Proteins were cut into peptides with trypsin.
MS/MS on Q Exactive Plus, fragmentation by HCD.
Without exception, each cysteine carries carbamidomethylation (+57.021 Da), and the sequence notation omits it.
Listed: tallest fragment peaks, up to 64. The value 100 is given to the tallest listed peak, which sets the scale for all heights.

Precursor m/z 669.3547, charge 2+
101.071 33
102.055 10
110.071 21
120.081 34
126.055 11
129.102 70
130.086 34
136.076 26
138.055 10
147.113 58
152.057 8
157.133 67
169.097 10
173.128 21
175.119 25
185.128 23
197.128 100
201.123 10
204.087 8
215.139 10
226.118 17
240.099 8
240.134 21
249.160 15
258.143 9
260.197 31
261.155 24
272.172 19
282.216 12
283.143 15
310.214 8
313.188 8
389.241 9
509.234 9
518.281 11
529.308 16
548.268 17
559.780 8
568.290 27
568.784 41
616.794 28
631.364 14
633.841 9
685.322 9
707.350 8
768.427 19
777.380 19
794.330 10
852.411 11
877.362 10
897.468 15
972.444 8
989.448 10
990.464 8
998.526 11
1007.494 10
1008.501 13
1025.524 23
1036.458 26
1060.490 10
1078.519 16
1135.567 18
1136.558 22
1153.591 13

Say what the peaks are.
y1 +K at 147.113 | y2 +L at 260.197 | y3 +E at 389.241 | y4 +E at 518.281 | y5 +L at 631.364 | y6 +H at 768.427 | y7 +E at 897.468 | y8 +Q at 1025.524 | y9 +Q at 1153.591 | y10(2+) +I at 633.841 | b2 +AI at 185.128 | b3 +Q at 313.188 | b6 +QEH at 707.350 | b9 +LEE at 1078.519 | y1-H2O at 129.102 | y1-NH3 at 130.086 | y8-NH3 at 1008.501 | y9-H2O at 1135.567 | y9-NH3 at 1136.558 | y9-H2O(2+) at 568.290 | y9-NH3(2+) at 568.784 | b9-H2O at 1060.490 | a2 at 157.133 | internal EHLE at 509.234 | Imm-Q at 101.071 | Imm-E at 102.055 | Imm-H at 110.071

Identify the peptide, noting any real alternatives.
1. AIQQEHLEELK, 99%

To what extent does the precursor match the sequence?
Calc. m/z 669.3566, error -2.9 ppm.

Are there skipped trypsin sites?
No missed cleavages.

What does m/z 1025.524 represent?
Identity of m/z 1025.524: y8 - the last 8 residues (QEHLEELK), charge 1+.